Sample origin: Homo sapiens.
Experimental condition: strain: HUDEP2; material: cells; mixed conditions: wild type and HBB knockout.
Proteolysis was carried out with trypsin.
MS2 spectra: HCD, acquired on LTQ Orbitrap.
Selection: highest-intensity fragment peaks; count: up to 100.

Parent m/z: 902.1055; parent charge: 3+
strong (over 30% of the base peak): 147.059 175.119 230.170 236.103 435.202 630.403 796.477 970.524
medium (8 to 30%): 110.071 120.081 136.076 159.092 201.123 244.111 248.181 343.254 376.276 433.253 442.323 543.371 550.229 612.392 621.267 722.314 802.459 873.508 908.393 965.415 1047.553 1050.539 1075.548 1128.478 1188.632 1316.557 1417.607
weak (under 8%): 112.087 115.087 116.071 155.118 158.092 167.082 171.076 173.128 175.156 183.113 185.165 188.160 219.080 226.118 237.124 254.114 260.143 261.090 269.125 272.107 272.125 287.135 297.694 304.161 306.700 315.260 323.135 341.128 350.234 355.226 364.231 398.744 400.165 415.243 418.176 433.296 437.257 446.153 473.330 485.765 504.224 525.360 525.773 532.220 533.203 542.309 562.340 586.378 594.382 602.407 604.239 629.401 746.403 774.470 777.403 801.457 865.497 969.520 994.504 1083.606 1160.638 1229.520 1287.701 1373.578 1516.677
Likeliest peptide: [+229.1629]-LVTSPC[+71.0371]C[+71.0371]IVTSTYGWTAN[+0.9840]MER
Probability: 90%
Not ruled out: -
Taxon: Homo sapiens
Precursor neutral mass: 2703.295 Da
What each peak is: b4 at 630.403; y3 at 435.202; y1 at 175.119; cleaved tag at 230.170; b4-H2O at 612.392; y8 at 965.415; b7 at 1075.548; y4 at 550.229; b3 at 543.371; b2 at 442.323; Imm-Y at 136.076; y9 at 1128.478; y6 at 722.314; b1 at 343.254; y12 at 1417.607; a7 at 1047.553; int. PC[+71.0371]-CO at 244.111; Imm-W at 159.092; b8 at 1188.632; y7 at 908.393; y11 at 1316.557; y5 at 621.267; int. VT at 201.123; y10 at 1229.520; y2 at 304.161; y13 at 1516.677; int. PC[+71.0371] at 272.107; y4-NH3 at 533.203; a4 at 602.407; y2-NH3 at 287.135; b3-H2O at 525.360; y4-H2O at 532.220; a1 at 315.260; b9 at 1287.701; y1-NH3 at 158.092; int. PC[+71.0371]C[+71.0371] at 446.153; int. VT-H2O at 183.113; Imm-R-NH3 at 112.087; y5-NH3 at 604.239; int. ME at 261.090; int. VT-CO at 173.128; a8 at 1160.638; y3-NH3 at 418.176